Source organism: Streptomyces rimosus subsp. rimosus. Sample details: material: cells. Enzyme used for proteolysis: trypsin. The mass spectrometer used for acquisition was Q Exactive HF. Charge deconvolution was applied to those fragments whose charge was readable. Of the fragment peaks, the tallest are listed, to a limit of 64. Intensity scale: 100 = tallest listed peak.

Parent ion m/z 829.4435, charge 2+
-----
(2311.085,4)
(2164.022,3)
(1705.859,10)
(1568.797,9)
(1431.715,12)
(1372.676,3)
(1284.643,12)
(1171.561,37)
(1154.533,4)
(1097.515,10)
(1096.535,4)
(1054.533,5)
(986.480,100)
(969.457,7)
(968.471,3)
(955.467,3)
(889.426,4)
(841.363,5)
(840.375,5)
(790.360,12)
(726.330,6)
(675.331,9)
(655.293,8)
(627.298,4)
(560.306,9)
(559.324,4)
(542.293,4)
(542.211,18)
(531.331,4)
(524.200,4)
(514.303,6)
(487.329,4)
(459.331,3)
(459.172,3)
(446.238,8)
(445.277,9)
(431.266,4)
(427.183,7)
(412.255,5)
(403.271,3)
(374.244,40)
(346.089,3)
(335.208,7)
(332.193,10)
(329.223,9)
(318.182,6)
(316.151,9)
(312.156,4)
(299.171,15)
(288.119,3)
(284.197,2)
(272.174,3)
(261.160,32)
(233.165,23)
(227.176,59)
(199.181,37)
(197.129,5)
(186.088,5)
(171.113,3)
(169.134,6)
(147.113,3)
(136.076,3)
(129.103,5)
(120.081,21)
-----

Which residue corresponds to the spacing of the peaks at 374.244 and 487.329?
The spacing of 113.085 matches leucine or isoleucine (L/I), whose residue mass is 113.084.

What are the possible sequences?
IIFLGQPVDDDIANK (99%)

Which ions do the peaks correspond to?
986.480 y9; 227.176 b2; 374.244 b3; 199.181 a2; 1171.561 y11; 261.160 y2; 120.081 Imm-F; 542.211 int. PVDDD; 299.171 int. LGQ; 1431.715 y13; 790.360 y7; 1284.643 y12; 332.193 y3; 1097.515 y10-NH3; 560.306 y5; 445.277 y4; 675.331 y6; 446.238 int. FLGQ; 655.293 int. PVDDDI; 427.183 int. PVDD; 969.457 y9-NH3; 169.134 int. PV-CO; 318.182 int. FLG; 197.129 int. PV; 186.088 int. GQ; 129.103 y1-H2O; 1154.533 y11-NH3; 431.266 int. IFLG; 1096.535 y10-H2O; 312.156 int. PVD; 889.426 y8; 487.329 b4; 542.293 y5-H2O; 968.471 y9-H2O; 147.113 y1; 171.113 int. LG; 459.331 a4; 459.172 int. DDDI; 346.089 int. DDD

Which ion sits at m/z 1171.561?
At m/z 1171.561 the ion is y11, which denotes the last 11 residues (GQPVDDDIANK), charge 1+.